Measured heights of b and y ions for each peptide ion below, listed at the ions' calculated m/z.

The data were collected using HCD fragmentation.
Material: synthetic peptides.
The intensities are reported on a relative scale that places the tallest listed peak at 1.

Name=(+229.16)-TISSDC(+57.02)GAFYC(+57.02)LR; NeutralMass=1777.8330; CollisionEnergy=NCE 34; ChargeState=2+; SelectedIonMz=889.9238
|| mass || RelativeIntensity || Ion ||
|| 331.218 || 1.00 || b1 ||
|| 1046.455 || 0.86 || y8 ||
|| 733.393 || 0.79 || b5 ||
|| 444.302 || 0.64 || b2 ||
|| 175.119 || 0.57 || y1 ||
|| 1021.482 || 0.50 || b8 ||
|| 1335.546 || 0.36 || y11 ||
|| 531.334 || 0.29 || b3 ||
|| 950.445 || 0.21 || b7 ||
|| 1168.551 || 0.21 || b9 ||
|| 1448.630 || 0.21 || y12 ||
|| 448.234 || 0.14 || y3 ||
|| 611.297 || 0.14 || y4 ||
|| 886.424 || 0.14 || y7 ||
|| 893.424 || 0.14 || b6 ||
|| 1161.482 || 0.14 || y9 ||
|| 1248.514 || 0.14 || y10 ||
|| 288.203 || 0.07 || y2 ||
|| 618.366 || 0.07 || b4 ||
|| 758.365 || 0.07 || y5 ||
|| 1331.614 || 0.07 || b10 ||

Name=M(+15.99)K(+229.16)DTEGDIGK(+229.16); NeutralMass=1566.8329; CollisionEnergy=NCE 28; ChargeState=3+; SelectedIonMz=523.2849
|| mass || RelativeIntensity || Ion ||
|| 433.297 || 1.00 || y2 ||
|| 511.737 || 0.39 || b7^2 ||
|| 718.430 || 0.35 || y5 ||
|| 546.381 || 0.23 || y3 ||
|| 376.276 || 0.12 || y1 ||
|| 361.191 || 0.11 || b4^2 ||
|| 425.713 || 0.11 || b5^2 ||
|| 568.279 || 0.10 || b8^2 ||
|| 661.408 || 0.10 || y4 ||
|| 1022.466 || 0.08 || b7 ||
|| 505.301 || 0.06 || b2 ||
|| 620.328 || 0.06 || b3 ||
|| 454.223 || 0.05 || b6^2 ||
|| 847.472 || 0.05 || y6 ||
|| 273.694 || 0.04 || y3^2 ||
|| 310.667 || 0.04 || b3^2 ||
|| 721.375 || 0.04 || b4 ||

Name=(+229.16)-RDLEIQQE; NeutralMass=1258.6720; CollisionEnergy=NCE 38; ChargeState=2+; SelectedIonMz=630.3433
|| mass || RelativeIntensity || Ion ||
|| 492.787 || 1.00 || b6^2 ||
|| 372.216 || 0.94 || b4^2 ||
|| 743.425 || 0.68 || b4 ||
|| 501.298 || 0.48 || b2 ||
|| 556.817 || 0.44 || b7^2 ||
|| 984.568 || 0.39 || b6 ||
|| 856.509 || 0.31 || b5 ||
|| 428.758 || 0.28 || b5^2 ||
|| 148.060 || 0.15 || y1 ||
|| 276.119 || 0.15 || y2 ||
|| 386.271 || 0.07 || b1 ||
|| 614.382 || 0.06 || b3 ||
|| 404.178 || 0.03 || y3 ||

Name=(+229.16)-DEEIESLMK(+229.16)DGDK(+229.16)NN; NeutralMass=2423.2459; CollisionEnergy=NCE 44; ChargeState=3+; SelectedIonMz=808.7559
|| mass || RelativeIntensity || Ion ||
|| 345.197 || 1.00 || b1 ||
|| 603.282 || 0.93 || b3 ||
|| 474.240 || 0.56 || b2 ||
|| 845.409 || 0.28 || b5 ||
|| 716.366 || 0.23 || b4 ||
|| 932.441 || 0.23 || b6 ||
|| 604.362 || 0.14 || y3 ||
|| 776.410 || 0.12 || y5 ||
|| 1045.525 || 0.07 || b7 ||
|| 824.929 || 0.04 || b10^2 ||
|| 910.953 || 0.03 || b12^2 ||
|| 133.061 || 0.02 || y1 ||
|| 690.371 || 0.02 || y8^2 ||
|| 891.437 || 0.02 || y6 ||

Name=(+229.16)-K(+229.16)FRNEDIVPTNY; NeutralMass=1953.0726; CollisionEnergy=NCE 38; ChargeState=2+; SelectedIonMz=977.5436
|| mass || RelativeIntensity || Ion ||
|| 624.859 || 1.00 || b6^2 ||
|| 1248.710 || 0.21 || b6 ||
|| 681.401 || 0.18 || b7^2 ||
|| 730.935 || 0.16 || b8^2 ||
|| 494.225 || 0.11 || y4 ||
|| 296.124 || 0.10 || y2 ||
|| 1460.863 || 0.06 || b8 ||
|| 1361.794 || 0.05 || b7 ||
|| 587.428 || 0.04 || b1 ||
|| 887.007 || 0.04 || b11^2 ||
|| 397.172 || 0.03 || y3 ||
|| 779.461 || 0.03 || b9^2 ||
|| 182.081 || 0.02 || y1 ||
|| 734.497 || 0.01 || b2 ||
|| 829.985 || 0.01 || b10^2 ||
|| 1133.683 || 0.01 || b5 ||

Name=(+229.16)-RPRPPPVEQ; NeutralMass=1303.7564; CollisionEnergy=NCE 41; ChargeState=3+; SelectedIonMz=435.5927
|| mass || RelativeIntensity || Ion ||
|| 465.795 || 1.00 || b6^2 ||
|| 147.076 || 0.97 || y1 ||
|| 515.330 || 0.48 || b7^2 ||
|| 193.639 || 0.39 || b1^2 ||
|| 368.743 || 0.32 || b4^2 ||
|| 386.271 || 0.29 || b1 ||
|| 579.851 || 0.23 || b8^2 ||
|| 417.269 || 0.19 || b5^2 ||
|| 639.425 || 0.19 || b3 ||

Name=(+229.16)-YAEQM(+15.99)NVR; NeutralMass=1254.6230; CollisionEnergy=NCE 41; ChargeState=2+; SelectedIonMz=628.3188
|| mass || RelativeIntensity || Ion ||
|| 593.313 || 1.00 || b3 ||
|| 175.119 || 0.89 || y1 ||
|| 721.372 || 0.81 || b4 ||
|| 393.234 || 0.52 || b1 ||
|| 464.271 || 0.52 || b2 ||
|| 388.230 || 0.22 || y3 ||
|| 274.187 || 0.15 || y2 ||
|| 868.407 || 0.06 || b5 ||
|| 863.404 || 0.05 || y7 ||
|| 982.450 || 0.05 || b6 ||
|| 663.324 || 0.03 || y5 ||

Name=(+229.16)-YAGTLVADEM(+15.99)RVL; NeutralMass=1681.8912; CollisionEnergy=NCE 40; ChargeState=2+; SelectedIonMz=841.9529
|| mass || RelativeIntensity || Ion ||
|| 393.234 || 1.00 || b1 ||
|| 735.424 || 0.99 || b5 ||
|| 622.340 || 0.81 || b4 ||
|| 1020.556 || 0.54 || b8 ||
|| 834.492 || 0.51 || b6 ||
|| 464.271 || 0.45 || b2 ||
|| 521.292 || 0.34 || b3 ||
|| 387.271 || 0.28 || y3 ||
|| 231.170 || 0.26 || y2 ||
|| 905.529 || 0.22 || b7 ||
|| 1149.599 || 0.14 || b9 ||
|| 534.307 || 0.06 || y4 ||
|| 663.349 || 0.05 || y5 ||

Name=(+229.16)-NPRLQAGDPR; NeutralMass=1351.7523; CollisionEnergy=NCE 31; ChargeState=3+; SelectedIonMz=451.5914
|| mass || RelativeIntensity || Ion ||
|| 541.301 || 1.00 || b8^2 ||
|| 272.172 || 0.62 || y2 ||
|| 175.119 || 0.08 || y1 ||
|| 344.213 || 0.02 || b1 ||
|| 299.187 || 0.01 || b3^2 ||

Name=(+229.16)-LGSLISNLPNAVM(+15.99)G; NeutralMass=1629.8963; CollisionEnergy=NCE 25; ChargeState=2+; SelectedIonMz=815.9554
|| mass || RelativeIntensity || Ion ||
|| 1027.635 || 1.00 || b8 ||
|| 604.276 || 0.57 || y6 ||
|| 223.075 || 0.47 || y2 ||
|| 1408.836 || 0.24 || b12 ||
|| 914.551 || 0.22 || b7 ||
|| 322.143 || 0.17 || y3 ||
|| 713.476 || 0.17 || b5 ||
|| 1309.768 || 0.15 || b11 ||
|| 1238.731 || 0.08 || b10 ||
|| 800.508 || 0.06 || b6 ||
|| 393.180 || 0.05 || y4 ||
|| 600.392 || 0.05 || b4 ||
|| 717.360 || 0.04 || y7 ||
|| 343.254 || 0.02 || b1 ||
|| 918.435 || 0.02 || y9 ||